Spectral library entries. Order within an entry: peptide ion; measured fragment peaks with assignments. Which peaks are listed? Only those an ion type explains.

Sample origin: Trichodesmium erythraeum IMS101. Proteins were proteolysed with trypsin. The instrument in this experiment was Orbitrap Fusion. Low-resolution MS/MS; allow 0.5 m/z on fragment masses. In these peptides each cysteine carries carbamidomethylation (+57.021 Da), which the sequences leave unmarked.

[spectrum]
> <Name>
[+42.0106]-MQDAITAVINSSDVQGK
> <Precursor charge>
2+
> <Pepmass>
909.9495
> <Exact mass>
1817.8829
#peak_mz	Rel. Int.	assignment
174.08	11	b1
204.13	10	y2
302.13	11	b2
314.22	9	y3-18
315.13	40	y3-17
332.22	16	y3
400.05	7	b3-17
414.26	9	y4-17
417.11	100	b3
431.18	15	y4
470.24	10	b4-18
488.14	80	b4
489.21	16	b4 iso1
546.27	12	y5
601.22	15	b5
633.26	10	y6
684.28	25	b6-18
702.22	9	b6
720.35	17	y7
755.32	19	b7-18
834.38	20	y8
835.31	7	y8 iso1
930.37	7	y9-17
947.43	22	y9
948.46	15	y9 iso1
1046.51	20	y10
1117.53	18	y11
1118.49	9	y11 iso1
1218.58	35	y12
1219.52	19	y12 iso1
Estimated confidence: 0.99

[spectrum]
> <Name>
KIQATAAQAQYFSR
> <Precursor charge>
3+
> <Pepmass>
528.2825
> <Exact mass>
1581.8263
#peak_mz	Rel. Int.	assignment
136.12	43	immonium Y
175.14	29	y1
221.15	28	b4^2
245.09	19	y2-17
262.08	25	y2
342.14	24	a3
370.18	20	b3
409.20	39	y3
442.30	25	b9^2
542.29	27	b5
572.20	83	y4
596.30	23	b6-17
613.30	100	b6
614.32	38	b6 iso1
682.32	24	y5-18
684.30	63	b7
700.34	53	y5
771.31	83	y6
883.40	28	b9
Estimated confidence: 0.99

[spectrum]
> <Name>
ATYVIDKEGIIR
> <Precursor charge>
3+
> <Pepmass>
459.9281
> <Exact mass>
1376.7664
#peak_mz	Rel. Int.	assignment
136.10	88	immonium Y
157.02	8	y1-18
173.13	39	b2
175.15	30	y1
201.11	11	y3^2
288.16	13	y2
358.16	14	y6^2
415.73	14	y7^2
472.23	24	y8^2
587.30	75	y5
588.30	24	y5 iso1
715.38	77	y6
830.43	100	y7
831.42	45	y7 iso1
943.49	43	y8
944.50	24	y8 iso1
1042.60	11	y9
Estimated confidence: 0.99

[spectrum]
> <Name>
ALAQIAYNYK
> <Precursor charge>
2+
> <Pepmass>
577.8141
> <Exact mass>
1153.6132
#peak_mz	Rel. Int.	assignment
136.07	36	immonium Y
147.05	27	y1
157.10	100	a2
185.14	71	b2
256.14	14	b3
310.15	24	y2
384.17	15	b4
407.12	27	y3-17
424.18	41	y3
425.13	11	y3 iso1
570.26	14	y4-17
587.23	48	y4
588.26	13	y4 iso1
658.31	74	y5
659.32	24	y5 iso1
771.35	75	y6
772.32	36	y6 iso1
882.38	28	y7-17
883.34	15	y7-17 iso1
899.42	12	y7
970.41	40	y8
971.43	22	y8 iso1
Estimated confidence: 0.99